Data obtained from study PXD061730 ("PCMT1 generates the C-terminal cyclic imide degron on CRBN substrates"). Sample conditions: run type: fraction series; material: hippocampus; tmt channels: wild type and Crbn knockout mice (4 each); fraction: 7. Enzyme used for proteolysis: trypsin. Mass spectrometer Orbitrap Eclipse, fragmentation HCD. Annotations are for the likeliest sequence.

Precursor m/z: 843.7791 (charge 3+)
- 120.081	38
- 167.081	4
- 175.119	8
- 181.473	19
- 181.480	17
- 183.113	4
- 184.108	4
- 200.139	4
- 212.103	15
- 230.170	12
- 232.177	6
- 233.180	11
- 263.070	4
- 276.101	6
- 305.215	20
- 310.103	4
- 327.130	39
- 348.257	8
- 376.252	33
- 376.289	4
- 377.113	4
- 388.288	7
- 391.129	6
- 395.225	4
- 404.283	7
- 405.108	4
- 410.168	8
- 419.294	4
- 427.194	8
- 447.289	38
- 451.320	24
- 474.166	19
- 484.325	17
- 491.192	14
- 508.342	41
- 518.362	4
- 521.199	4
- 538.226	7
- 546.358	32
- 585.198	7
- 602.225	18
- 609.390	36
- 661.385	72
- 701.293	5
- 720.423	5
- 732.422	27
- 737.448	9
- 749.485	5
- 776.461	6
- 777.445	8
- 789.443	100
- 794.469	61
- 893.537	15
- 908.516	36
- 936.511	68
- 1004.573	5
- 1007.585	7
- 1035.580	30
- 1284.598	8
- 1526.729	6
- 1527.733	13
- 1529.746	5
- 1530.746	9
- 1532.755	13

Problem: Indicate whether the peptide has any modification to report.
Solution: Yes: a TMTpro tag on the N-terminus, oxidation on M12 and a TMTpro tag on K19.

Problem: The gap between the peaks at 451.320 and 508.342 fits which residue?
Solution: Gap 57.022: glycine (G), residue mass 57.021.

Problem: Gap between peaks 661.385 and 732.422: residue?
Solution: The spacing comes out at 71.037. That corresponds to alanine (A), residue mass 71.037.

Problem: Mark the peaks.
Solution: 120.08 -> F immonium, 184.11 -> internal PN-CO, 212.10 -> internal PN, 263.07 -> internal DM[+15.9949], 276.10 -> internal M[+15.9949]Q, 305.22 -> cleaved tag, 327.13 -> internal PND, 348.26 -> a1, 376.25 -> b1, 377.11 -> internal NDM[+15.9949], 391.13 -> internal DM[+15.9949]Q, 419.29 -> a2, 447.29 -> b2, 451.32 -> y1, 474.17 -> internal PNDM[+15.9949], 508.34 -> y2, 518.36 -> a3, 546.36 -> b3, 602.23 -> internal PNDM[+15.9949]Q, 609.39 -> y3, 661.39 -> b4, 701.29 -> internal PNDM[+15.9949]QV, 720.42 -> y4-NH3, 732.42 -> b5, 737.45 -> y4, 776.46 -> y5-H2O, 777.45 -> y5-NH3, 789.44 -> b6, 794.47 -> y5, 893.54 -> y6, 908.52 -> a7, 936.51 -> b7, 1004.57 -> y7-NH3, 1007.59 -> a8, 1035.58 -> b8

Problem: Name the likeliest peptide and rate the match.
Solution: [+304.2071]-AAVDAGFVPNDM[+15.9949]QVGQTGK[+304.2071], 99%

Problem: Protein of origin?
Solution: Electron transfer flavoprotein subunit alpha, mitochondrial (ETFA, P13804, Homo sapiens), residues 250 to 268 (shared; other genes: 1).